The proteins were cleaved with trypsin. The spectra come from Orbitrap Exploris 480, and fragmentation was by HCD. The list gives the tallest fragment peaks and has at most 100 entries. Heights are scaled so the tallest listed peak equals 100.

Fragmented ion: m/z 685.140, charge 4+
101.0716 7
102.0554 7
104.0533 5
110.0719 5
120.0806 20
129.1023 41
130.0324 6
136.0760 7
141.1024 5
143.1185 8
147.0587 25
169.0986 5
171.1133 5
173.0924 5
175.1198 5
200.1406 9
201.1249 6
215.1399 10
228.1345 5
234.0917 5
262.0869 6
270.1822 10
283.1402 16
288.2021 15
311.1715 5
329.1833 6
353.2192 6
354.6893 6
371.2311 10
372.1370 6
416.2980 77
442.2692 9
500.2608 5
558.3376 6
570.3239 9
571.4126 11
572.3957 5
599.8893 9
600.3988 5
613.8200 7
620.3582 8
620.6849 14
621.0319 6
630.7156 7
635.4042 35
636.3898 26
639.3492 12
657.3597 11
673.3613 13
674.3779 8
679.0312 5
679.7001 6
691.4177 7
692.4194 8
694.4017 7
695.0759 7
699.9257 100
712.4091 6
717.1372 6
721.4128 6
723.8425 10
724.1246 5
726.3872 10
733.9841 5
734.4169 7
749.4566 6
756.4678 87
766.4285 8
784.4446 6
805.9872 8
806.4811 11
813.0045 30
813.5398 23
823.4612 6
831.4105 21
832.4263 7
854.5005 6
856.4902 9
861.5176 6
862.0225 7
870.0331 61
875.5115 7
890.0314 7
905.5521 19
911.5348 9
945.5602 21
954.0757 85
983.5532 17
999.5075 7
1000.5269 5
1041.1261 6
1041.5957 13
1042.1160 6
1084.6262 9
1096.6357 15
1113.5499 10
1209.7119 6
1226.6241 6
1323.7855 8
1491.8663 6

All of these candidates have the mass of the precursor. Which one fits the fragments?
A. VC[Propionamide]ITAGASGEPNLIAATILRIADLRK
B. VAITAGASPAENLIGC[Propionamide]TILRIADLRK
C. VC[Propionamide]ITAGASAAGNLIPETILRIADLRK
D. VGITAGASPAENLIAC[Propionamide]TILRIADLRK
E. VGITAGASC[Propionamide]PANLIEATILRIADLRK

E.

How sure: probable
Peaks accounted for: imm. E = 102.0554 | a2 = 129.1023 | int PA-CO = 141.1024 | int GI-CO = 143.1185 | int PA = 169.0986 | int GI = 171.1133 | int TA = 173.0924 | y3-NH3^2 = 200.1406 | int IT = 215.1399 | int NL = 228.1345 | int SC[Propionamide]-CO = 234.0917 | int SC[Propionamide] = 262.0869 | b3 = 270.1822 | int PAN = 283.1402 | b4-H2O = 353.2192 | b4 = 371.2311 | y3 = 416.2980 | b5 = 442.2692 | b7 = 570.3239 | y10^2 = 599.8893 | y11^2 = 635.4042 | y17^3 = 636.3898 | b8-H2O = 639.3492 | b8 = 657.3597 | y12-NH3^2 = 691.4177 | y18^3 = 694.4017 | y12^2 = 699.9257 | y13^2 = 756.4678 | y14^2 = 813.0045 | y23^3 = 823.4612 | b9 = 831.4105 | y15-NH3^2 = 861.5176 | y15-NH3^2 M+1 = 862.0225 | y15^2 = 870.0331 | y16^2 = 905.5521 | y17-NH3^2 = 945.5602 | y17^2 = 954.0757 | b11 = 999.5075 | y19^2 = 1084.6262 | b12 = 1113.5499 | b13 = 1226.6241